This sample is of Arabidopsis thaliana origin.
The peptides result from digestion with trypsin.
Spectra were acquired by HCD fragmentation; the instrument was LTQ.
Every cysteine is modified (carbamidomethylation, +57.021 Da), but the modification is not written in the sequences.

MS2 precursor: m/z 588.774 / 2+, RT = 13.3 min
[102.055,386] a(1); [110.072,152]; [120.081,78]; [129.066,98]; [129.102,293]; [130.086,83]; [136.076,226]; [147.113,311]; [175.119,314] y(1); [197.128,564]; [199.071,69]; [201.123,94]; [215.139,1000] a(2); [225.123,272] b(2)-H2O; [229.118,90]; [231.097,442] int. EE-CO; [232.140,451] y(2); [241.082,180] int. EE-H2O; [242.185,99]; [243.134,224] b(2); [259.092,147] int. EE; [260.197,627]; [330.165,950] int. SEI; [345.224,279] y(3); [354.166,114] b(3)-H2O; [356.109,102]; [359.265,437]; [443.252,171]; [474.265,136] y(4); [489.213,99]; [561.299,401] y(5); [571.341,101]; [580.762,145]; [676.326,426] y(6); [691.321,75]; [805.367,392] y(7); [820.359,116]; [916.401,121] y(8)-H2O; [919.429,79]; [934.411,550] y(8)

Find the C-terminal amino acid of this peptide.
R, arginine.

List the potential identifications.
EIEEDSEIGR (secure)

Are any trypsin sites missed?
None.

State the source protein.
UDP-glycosyltransferase 85A3 (UGT85A3, Q9LMF1), residues 266 to 275.